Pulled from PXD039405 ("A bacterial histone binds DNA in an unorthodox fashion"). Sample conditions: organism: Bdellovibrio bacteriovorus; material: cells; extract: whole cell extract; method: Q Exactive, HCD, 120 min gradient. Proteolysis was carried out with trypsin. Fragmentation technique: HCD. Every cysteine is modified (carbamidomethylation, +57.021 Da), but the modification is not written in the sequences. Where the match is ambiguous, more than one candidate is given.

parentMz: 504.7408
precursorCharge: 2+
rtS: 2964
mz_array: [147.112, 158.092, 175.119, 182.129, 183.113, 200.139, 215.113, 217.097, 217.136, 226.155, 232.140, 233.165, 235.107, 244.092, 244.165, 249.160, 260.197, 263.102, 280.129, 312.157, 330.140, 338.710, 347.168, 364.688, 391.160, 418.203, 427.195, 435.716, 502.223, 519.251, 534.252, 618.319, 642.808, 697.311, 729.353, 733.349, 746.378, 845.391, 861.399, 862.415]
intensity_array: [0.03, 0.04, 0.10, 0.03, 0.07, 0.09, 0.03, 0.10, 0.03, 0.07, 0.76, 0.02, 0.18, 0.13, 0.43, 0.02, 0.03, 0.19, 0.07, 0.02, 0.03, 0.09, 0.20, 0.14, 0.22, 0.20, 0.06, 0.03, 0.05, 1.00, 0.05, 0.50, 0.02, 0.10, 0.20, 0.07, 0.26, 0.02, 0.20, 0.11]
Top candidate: FDQVTADGR
Estimated probability: 99%
Modifications: none
Formula: C42H65N13O16
Precursor error: -0.2 ppm
Bonds covered: 8 of 8
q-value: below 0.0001
From protein: NADH dehydrogenase I chain E (nuoE, Q6MIR6)
Location: 110-118
Fragment ions:
158.092: y1-NH3+
175.119: y1+
215.113: y2-NH3+
232.140: y2+
235.107: a2+
244.092: int. DQ
263.102: b2+
330.140: y3-NH3+
347.168: y3+
364.688: y7-H2O++
391.160: b3+
418.203: y4+
502.223: y5-NH3+
519.251: y5+
618.319: y6+
729.353: y7-NH3+
746.378: y7+
861.399: y8+